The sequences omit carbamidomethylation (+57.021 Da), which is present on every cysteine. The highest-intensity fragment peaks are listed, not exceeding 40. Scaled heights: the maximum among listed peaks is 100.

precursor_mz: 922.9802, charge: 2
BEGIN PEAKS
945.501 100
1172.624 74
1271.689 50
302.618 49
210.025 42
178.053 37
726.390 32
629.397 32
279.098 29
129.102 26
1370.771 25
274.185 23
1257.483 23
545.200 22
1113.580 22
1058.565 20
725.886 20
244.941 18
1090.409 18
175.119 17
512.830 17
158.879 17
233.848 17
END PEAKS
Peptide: GIGCSVVNIGSGDIIEVR
Confidence: 0.90
Modified residues: only the fixed ones; Theoretical neutral mass: 1843.9462 Da; Explained intensity: 47%; Bond coverage: 8 of 17; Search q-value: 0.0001; Protein's organism: Aspergillus brasiliensis; Order not shown by the fragments: G1-S5, G10-D13, I14-E16
Labelled peaks:
BEGIN PEAKS
945.501 100 = y9
1172.624 74 = y11
1271.689 50 = y12
302.618 49 = n/a
210.025 42 = n/a
178.053 37 = n/a
726.390 32 = n/a
629.397 32 = y5
279.098 29 = n/a
129.102 26 = n/a
1370.771 25 = y13
274.185 23 = y2
1257.483 23 = n/a
545.200 22 = n/a
1113.580 22 = n/a
1058.565 20 = y10
725.886 20 = n/a
244.941 18 = n/a
1090.409 18 = n/a
175.119 17 = y1
512.830 17 = n/a
158.879 17 = n/a
233.848 17 = n/a
END PEAKS

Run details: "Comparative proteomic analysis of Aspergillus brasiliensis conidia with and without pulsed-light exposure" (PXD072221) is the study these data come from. The sample under study is from Aspergillus brasiliensis CBS 101740. Proteins briefly migrated in SDS-PAGE, excised as a single band, cysteines alkylated, trypsin digested; label-free LC-MS/MS on a Q Exactive HF. The sample: strain: CBS 101740; material: conidia; treatment: untreated control; dose: 0 J/cm2. Digest: trypsin. The spectra were recorded on Q Exactive HF.